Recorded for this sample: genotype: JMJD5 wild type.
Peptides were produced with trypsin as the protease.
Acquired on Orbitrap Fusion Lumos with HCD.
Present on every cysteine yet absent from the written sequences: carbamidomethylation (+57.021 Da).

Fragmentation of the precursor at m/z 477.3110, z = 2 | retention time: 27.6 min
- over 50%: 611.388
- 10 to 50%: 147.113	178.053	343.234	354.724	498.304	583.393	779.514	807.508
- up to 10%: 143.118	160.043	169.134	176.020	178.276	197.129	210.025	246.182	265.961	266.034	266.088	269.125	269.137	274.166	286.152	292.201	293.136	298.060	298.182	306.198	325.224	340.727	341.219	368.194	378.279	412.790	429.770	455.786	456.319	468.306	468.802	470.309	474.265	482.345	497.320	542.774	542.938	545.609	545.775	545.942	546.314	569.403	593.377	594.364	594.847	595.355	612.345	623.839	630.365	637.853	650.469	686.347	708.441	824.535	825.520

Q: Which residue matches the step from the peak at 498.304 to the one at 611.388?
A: gap=113.084; residue=leucine or isoleucine (L/I); residue mass=113.084

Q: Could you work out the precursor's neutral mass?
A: Evaluating 2 × (m/z − 1.00728) gives 952.607 Da.

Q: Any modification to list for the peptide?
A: No.

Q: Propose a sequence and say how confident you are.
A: ERVLIPVK
Match confidence: near certain

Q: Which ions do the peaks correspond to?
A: y1 at 147.11; internal PV-CO at 169.13; internal PV at 197.13; y2 at 246.18; b2-NH3 at 269.13; b2 at 286.15; b5(2+) at 306.20; y3-H2O at 325.22; y3 at 343.23; b6(2+) at 354.72; b3-NH3 at 368.19; y7(2+) at 412.79; y4 at 456.32; precursor-H2O(2+) at 468.31; precursor-NH3(2+) at 468.80; a4 at 470.31; internal RVLI at 482.35; b4 at 498.30; y5 at 569.40; a5 at 583.39; b5-H2O at 593.38; b5-NH3 at 594.36; b5 at 611.39; b6 at 708.44; a7 at 779.51; b7 at 807.51

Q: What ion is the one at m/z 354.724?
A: m/z 354.724 represents b6(2+), namely the first 6 residues (ERVLIP), charge 2+.